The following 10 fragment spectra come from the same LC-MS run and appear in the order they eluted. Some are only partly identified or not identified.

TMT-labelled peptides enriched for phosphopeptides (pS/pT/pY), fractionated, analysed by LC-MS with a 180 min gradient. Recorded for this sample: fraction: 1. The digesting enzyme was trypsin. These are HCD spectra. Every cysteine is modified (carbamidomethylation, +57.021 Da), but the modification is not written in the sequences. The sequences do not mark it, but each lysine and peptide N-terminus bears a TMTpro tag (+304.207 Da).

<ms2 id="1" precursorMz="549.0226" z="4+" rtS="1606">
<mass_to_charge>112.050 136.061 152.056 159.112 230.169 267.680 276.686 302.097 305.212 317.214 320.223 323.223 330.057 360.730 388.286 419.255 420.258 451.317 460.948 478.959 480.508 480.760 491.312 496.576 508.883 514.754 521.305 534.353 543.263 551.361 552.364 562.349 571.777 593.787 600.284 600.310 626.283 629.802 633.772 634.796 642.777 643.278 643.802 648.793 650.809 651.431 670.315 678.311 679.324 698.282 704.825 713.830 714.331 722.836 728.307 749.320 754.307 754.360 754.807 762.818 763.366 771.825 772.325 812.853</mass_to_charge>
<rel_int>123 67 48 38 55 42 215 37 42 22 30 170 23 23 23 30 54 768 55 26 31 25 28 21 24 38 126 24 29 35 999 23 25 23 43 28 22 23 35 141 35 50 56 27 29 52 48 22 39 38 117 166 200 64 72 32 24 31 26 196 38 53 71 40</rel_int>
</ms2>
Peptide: ASSHS[Phospho]SQSQGGGSVTK (confidence 15%); else ASSHSSQS[Phospho]QGGGSVTK (confidence 15%); else ASSHSS[Phospho]QSQGGGSVTK (confidence 15%); else AS[Phospho]SHSSQSQGGGSVTK (confidence 10%)
The fragments leave the site open.
Precursor neutral mass: 2192.061 Da
Identified fragments (top candidate):
552.36,y2
451.32,y1
276.69,y2++
762.82,b13-H2O++
728.31,b12++
772.33,b13++ iso1
722.84,b13-H3PO4++
771.83,b13++
651.43,y3
643.28,b9++ iso1
305.21,intact tag
267.68,y2-H2O++
679.32,b12-H3PO4++
633.77,b9-H2O++
642.78,b9++
650.81,b11-H3PO4++
534.35,y2-H2O
360.73,y4-H2O++
593.79,b9-H3PO4++
317.21,y3-H2O++

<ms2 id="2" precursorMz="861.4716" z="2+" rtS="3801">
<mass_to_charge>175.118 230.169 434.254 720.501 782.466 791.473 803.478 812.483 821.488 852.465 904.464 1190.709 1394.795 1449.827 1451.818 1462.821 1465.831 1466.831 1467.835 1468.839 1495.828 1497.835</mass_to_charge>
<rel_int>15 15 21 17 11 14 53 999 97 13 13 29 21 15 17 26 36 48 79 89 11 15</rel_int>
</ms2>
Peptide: EGGSSLS[Phospho]IKR (confidence 10%); else EGGS[Phospho]SLSIKR (confidence 10%); else EGGSS[Phospho]LSIKR (confidence 10%)
The fragments leave the site open.
Precursor neutral mass: 1720.929 Da
Identified fragments (top candidate):
812.48,prec-H3PO4++
1190.71,y9-H3PO4
434.25,b1
720.50,y3
1449.83,b9-H3PO4
175.12,y1
852.47,prec-H2O++
904.46,b7-H3PO4

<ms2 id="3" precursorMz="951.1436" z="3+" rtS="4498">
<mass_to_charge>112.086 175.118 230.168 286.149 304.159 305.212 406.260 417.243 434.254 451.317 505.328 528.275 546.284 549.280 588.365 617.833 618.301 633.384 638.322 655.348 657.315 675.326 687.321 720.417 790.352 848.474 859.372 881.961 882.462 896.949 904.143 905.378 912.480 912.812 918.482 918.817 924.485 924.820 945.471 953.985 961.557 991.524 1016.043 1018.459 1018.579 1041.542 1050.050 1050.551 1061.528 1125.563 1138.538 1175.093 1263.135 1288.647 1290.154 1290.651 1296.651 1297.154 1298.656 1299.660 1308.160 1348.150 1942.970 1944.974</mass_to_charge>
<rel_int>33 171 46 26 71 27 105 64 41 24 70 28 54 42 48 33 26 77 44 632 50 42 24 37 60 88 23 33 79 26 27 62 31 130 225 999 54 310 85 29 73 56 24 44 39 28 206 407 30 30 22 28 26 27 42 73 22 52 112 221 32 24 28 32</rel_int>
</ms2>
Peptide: TVQSQIGPSSTESRPLGS[Phospho]PPNATR (confidence 90%)
Calculated monoisotopic mass: 2850.4198 Da | Precursor mass error: -3.8 ppm | Precursor neutral mass: 2850.409 Da
Identified fragments:
655.35,y6
1050.55,b18-H3PO4++ iso1
918.48,prec-H3PO4+++
1050.05,b18-H3PO4++
175.12,y1
406.26,b1
848.47,b5
945.47,prec-NH3+++
633.38,b3
1290.65,b23-H3PO4++ iso1
961.56,b6
505.33,b2
991.52,y10-H3PO4
638.32,y6-NH3
1290.15,b23-H3PO4++
1018.58,b7
720.42,b4
617.83,y12-H3PO4++
112.09,imm(R-NH3)
881.96,b14++
305.21,intact tag
896.95,y18-H3PO4++

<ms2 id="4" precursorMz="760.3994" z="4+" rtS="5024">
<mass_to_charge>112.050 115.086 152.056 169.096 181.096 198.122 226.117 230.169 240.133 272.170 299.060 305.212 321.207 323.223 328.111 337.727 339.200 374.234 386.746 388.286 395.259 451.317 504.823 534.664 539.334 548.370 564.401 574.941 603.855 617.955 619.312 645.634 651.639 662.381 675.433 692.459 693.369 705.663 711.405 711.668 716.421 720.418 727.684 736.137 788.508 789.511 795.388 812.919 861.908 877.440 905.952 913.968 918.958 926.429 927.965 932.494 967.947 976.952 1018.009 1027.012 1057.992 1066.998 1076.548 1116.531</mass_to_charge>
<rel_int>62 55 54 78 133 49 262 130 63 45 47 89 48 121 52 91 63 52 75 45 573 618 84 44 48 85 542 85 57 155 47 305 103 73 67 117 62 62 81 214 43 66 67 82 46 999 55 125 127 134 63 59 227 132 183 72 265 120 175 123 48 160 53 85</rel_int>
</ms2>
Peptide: KRDS[Phospho]ESESDETPTVPQLK (confidence 95%)
Calculated monoisotopic mass: 3037.5791 Da | Precursor mass error: -3.5 ppm | Precursor neutral mass: 3037.568 Da
Identified fragments:
789.51,y4
451.32,y1
395.26,y4++
564.40,y2
967.95,b11-H2O++
226.12,PQ internal
927.97,b11-H3PO4++
1067.00,b13-H2O++
617.96,b10+++
877.44,b10-H3PO4++
926.43,b10++
861.91,b9++
812.92,b9-H3PO4++
1027.01,b13-H3PO4++
976.95,b11++
692.46,y3
651.64,b11+++
305.21,intact tag
574.94,b9+++
1116.53,b14-H2O++
504.82,b3++
386.75,y4-NH3++
675.43,y3-NH3
339.20,PQL internal
603.86,b5-H3PO4++
795.39,b8-H2O++
1076.55,b14-H3PO4++
198.12,PQ-CO internal
539.33,b4-H3PO4++

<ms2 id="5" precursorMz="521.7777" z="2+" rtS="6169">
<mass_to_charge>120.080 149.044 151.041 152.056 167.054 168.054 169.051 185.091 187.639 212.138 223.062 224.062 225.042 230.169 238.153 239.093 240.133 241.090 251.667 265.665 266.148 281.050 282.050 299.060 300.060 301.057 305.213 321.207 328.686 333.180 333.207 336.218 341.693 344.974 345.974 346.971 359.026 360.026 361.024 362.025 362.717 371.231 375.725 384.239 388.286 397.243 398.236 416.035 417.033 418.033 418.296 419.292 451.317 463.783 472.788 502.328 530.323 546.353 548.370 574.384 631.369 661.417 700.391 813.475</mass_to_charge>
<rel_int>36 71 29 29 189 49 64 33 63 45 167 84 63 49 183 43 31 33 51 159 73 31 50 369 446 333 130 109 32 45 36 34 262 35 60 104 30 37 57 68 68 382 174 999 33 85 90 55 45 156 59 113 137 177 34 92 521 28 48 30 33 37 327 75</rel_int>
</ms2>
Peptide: LGVSVS[Phospho]P (confidence 35%)
Precursor neutral mass: 1041.541 Da
Identified fragments:
305.21,intact tag
418.30,b1
661.42,b4
472.79,prec-H3PO4++
185.09,y2-H3PO4
574.38,b3

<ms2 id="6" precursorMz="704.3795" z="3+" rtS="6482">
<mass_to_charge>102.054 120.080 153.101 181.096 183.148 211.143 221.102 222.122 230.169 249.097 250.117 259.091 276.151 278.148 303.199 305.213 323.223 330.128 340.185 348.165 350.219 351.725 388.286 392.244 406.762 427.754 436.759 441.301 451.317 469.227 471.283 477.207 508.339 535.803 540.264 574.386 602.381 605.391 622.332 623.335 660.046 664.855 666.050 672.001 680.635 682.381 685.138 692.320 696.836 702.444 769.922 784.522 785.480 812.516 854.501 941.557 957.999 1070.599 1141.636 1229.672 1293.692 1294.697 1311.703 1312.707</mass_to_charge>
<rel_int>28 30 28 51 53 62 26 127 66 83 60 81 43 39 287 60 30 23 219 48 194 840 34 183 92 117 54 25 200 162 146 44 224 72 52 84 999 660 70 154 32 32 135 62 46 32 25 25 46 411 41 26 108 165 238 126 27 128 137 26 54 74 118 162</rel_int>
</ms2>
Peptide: SPLPLEEAST[Phospho]PPGK (confidence 90%); else SPLPLEEAS[Phospho]TPPGK (confidence 10%)
The fragments leave the site open.
Calculated monoisotopic mass: 2110.1208 Da | Precursor mass error: -2.0 ppm | Precursor neutral mass: 2110.117 Da
Identified fragments (top candidate):
602.38,b3
351.73,y4++
605.39,y3
702.44,y4
303.20,y3++
508.34,y2
340.19,PLE internal
451.32,y1
392.24,b1
812.52,b5
1312.71,b10-H3PO4 iso1
469.23,PLEE internal
471.28,b2-H2O
1141.64,b8
1070.60,b7
941.56,b6
1311.70,b10-H3PO4
785.48,y5-H3PO4
574.39,a3
259.09,EE internal
211.14,PL internal
305.21,intact tag
436.76,y6-H3PO4++
183.15,PL-CO internal
540.26,PLEEA internal
102.05,imm(E)
784.52,a5
330.13,EEA internal

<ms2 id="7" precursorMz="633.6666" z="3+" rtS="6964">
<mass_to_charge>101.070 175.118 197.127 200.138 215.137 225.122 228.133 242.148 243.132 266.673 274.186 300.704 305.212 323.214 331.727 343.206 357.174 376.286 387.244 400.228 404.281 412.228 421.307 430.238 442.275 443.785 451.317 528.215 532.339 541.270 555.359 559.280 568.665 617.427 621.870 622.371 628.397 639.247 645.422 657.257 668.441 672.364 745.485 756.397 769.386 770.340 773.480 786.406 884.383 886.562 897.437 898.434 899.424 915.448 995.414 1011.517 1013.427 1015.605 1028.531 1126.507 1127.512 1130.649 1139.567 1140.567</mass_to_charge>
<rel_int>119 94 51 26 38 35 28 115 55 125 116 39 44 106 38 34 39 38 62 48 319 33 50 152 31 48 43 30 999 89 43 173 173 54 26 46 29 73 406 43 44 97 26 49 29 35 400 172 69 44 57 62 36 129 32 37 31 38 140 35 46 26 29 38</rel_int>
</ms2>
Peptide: VQIQLENLESS[Phospho]VR (confidence 90%); else VQIQLENLES[Phospho]SVR (confidence 5%)
The fragments leave the site open.
Calculated monoisotopic mass: 1897.9835 Da | Precursor mass error: -2.9 ppm | Precursor neutral mass: 1897.978 Da
Identified fragments (top candidate):
532.34,b2
645.42,b3
773.48,b4
404.28,b1
559.28,y5-H3PO4
786.41,y7-H3PO4
430.24,y4-H3PO4
1028.53,y9-H3PO4
915.45,y8-H3PO4
101.07,imm(Q)
274.19,y2
242.15,QI internal
672.36,y6-H3PO4
175.12,y1
639.25,y5-H2O
884.38,y7
243.13,LE internal
617.43,a3
1127.51,y9 iso1
305.21,intact tag
886.56,b5
657.26,y5
357.17,LEN internal
215.14,LE-CO internal
376.29,a1
1015.61,b6
770.34,y6
1126.51,y9
225.12,LE-H2O internal
343.21,y3-H3PO4
995.41,y8-H2O
1013.43,y8
528.22,y4
628.40,b3-NH3
228.13,NL internal
200.14,NL-CO internal
745.49,a4

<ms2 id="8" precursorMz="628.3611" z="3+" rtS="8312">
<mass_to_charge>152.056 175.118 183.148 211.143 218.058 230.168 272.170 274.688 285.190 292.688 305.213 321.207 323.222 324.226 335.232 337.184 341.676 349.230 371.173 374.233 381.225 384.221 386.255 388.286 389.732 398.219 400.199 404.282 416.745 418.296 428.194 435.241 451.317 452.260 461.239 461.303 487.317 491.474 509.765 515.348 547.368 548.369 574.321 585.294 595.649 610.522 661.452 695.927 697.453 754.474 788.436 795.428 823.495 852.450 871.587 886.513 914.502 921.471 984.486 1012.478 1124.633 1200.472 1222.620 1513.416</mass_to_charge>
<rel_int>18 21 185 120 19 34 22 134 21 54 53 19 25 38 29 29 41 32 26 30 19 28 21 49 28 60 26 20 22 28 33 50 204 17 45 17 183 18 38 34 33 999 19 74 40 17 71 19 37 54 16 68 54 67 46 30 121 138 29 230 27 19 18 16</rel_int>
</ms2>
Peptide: S[Phospho]IPLGCPLLPK (confidence 99%)
Calculated monoisotopic mass: 1882.0648 Da | Precursor mass error: -1.8 ppm | Precursor neutral mass: 1882.061 Da
Identified fragments:
548.37,y2
1012.48,b6
451.32,y1
183.15,IP-CO internal
487.32,b2-H3PO4
274.69,y2++
914.50,b6-H3PO4
211.14,IP internal
585.29,b2
661.45,y3
795.43,b4
852.45,b5
754.47,b5-H3PO4
305.21,intact tag
871.59,y5
324.23,IPL internal
697.45,b4-H3PO4
428.19,PLGC internal
984.49,a6
1124.63,b8-H3PO4
371.17,CPL internal
218.06,GC internal
1222.62,b8

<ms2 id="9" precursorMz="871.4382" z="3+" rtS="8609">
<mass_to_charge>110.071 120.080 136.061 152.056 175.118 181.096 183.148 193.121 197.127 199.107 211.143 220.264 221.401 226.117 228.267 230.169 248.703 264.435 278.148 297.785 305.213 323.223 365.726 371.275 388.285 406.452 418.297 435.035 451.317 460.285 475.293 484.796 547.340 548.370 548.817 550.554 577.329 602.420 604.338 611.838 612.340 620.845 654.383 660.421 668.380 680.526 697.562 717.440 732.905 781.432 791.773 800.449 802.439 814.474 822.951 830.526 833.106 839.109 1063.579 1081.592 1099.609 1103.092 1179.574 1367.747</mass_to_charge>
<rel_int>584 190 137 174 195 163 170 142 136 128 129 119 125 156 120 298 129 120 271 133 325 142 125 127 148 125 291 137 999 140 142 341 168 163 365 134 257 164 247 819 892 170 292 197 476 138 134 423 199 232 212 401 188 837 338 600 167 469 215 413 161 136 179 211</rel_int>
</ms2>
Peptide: LELGLHEGS[Phospho]LPTS[Phospho]PLGSIATR (confidence 95%)
Calculated monoisotopic mass: 2611.2984 Da | Precursor mass error: -2.2 ppm | Precursor neutral mass: 2611.293 Da
Identified fragments:
612.34,b9-H3PO4++ iso1
814.47,y8
611.84,b9-H3PO4++
830.53,b5
110.07,imm(H)
668.38,b10-H3PO4++
717.44,b4
1081.59,y11-H3PO4
548.82,b7++
305.21,intact tag
418.30,b1
577.33,b8++
604.34,y6
660.42,b3
175.12,y1
1179.57,y11
547.34,b2
475.29,b6-H2O++
460.29,y4

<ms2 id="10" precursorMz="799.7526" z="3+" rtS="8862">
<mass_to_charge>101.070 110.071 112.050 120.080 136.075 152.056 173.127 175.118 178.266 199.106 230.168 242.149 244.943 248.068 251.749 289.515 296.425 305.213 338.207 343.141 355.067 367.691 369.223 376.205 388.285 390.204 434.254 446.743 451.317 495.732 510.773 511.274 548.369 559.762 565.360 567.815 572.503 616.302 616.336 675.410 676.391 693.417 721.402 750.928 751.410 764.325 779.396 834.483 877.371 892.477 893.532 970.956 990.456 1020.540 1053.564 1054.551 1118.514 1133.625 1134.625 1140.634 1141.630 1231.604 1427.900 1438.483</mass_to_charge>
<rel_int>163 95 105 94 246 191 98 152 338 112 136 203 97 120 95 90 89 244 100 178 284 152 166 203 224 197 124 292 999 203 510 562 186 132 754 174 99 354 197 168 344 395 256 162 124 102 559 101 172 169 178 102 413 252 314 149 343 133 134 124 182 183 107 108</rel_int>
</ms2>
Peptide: NQS[Phospho]YLQLLCSLQNK (confidence 95%)
Calculated monoisotopic mass: 2396.2420 Da | Precursor mass error: -2.5 ppm | Precursor neutral mass: 2396.236 Da
Identified fragments:
451.32,y1
565.36,y2
779.40,b4-H3PO4
990.46,b5
693.42,y3
676.39,y3-NH3
1118.51,b6
1053.56,y6
1020.54,b6-H3PO4
136.08,imm(Y)
305.21,intact tag
242.15,LQ internal
616.34,b3-H3PO4
1231.60,b7
893.53,y5
877.37,b4
892.48,b5-H3PO4
675.41,y3-H2O
101.07,imm(Q)
1134.63,b7-H3PO4 iso1
1133.63,b7-H3PO4
248.07,CS internal